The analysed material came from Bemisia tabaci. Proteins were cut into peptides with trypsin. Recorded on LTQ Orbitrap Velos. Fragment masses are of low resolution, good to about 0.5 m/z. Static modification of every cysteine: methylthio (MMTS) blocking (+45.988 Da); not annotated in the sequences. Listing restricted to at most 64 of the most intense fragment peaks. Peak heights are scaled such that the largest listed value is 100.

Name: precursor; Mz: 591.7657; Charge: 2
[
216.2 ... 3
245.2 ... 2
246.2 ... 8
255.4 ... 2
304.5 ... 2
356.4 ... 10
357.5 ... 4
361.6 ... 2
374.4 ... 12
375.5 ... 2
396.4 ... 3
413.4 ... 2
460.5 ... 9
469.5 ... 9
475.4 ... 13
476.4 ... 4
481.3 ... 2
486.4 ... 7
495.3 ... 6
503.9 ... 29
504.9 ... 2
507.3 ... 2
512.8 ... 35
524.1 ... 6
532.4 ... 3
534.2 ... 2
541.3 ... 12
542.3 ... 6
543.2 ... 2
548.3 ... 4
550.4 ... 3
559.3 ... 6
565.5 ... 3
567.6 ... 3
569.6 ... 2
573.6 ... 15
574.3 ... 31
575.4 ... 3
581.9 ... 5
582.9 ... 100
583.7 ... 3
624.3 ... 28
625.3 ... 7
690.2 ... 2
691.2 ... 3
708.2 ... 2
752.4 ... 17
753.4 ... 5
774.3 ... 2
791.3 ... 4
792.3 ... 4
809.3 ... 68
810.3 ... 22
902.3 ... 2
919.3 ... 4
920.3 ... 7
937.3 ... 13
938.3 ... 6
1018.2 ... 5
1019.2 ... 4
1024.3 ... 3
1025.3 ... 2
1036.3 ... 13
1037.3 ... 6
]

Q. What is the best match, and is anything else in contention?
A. TGSQGQCTQVK
How sure: 99%
Alternatives: none in contention

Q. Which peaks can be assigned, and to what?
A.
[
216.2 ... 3 n/a
245.2 ... 2 n/a
246.2 ... 8 y2 or b3
255.4 ... 2 n/a
304.5 ... 2 n/a
356.4 ... 10 y3-H2O or b4-H2O
357.5 ... 4 n/a
361.6 ... 2 n/a
374.4 ... 12 y3
375.5 ... 2 y3 M+1
396.4 ... 3 n/a
413.4 ... 2 n/a
460.5 ... 9 y8-H2O^2
469.5 ... 9 y8^2
475.4 ... 13 y4
476.4 ... 4 y4 M+1
481.3 ... 2 n/a
486.4 ... 7 n/a
495.3 ... 6 n/a
503.9 ... 29 y9-H2O^2
504.9 ... 2 n/a
507.3 ... 2 n/a
512.8 ... 35 y9^2
524.1 ... 6 n/a
532.4 ... 3 n/a
534.2 ... 2 n/a
541.3 ... 12 b6-H2O or y10^2
542.3 ... 6 n/a
543.2 ... 2 n/a
548.3 ... 4 n/a
550.4 ... 3 n/a
559.3 ... 6 b6
565.5 ... 3 n/a
567.6 ... 3 n/a
569.6 ... 2 n/a
573.6 ... 15 n/a
574.3 ... 31 n/a
575.4 ... 3 n/a
581.9 ... 5 n/a
582.9 ... 100 parent-H2O^2
583.7 ... 3 n/a
624.3 ... 28 y5
625.3 ... 7 y5 M+1
690.2 ... 2 b7-H2O
691.2 ... 3 b7-NH3
708.2 ... 2 b7
752.4 ... 17 y6
753.4 ... 5 y6 M+1
774.3 ... 2 n/a
791.3 ... 4 n/a
792.3 ... 4 n/a
809.3 ... 68 y7
810.3 ... 22 y7 M+1
902.3 ... 2 n/a
919.3 ... 4 n/a
920.3 ... 7 n/a
937.3 ... 13 b9 or y8
938.3 ... 6 n/a
1018.2 ... 5 n/a
1019.2 ... 4 n/a
1024.3 ... 3 n/a
1025.3 ... 2 n/a
1036.3 ... 13 b10
1037.3 ... 6 b10 M+1
]

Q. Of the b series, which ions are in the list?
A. b6, b7 and b10.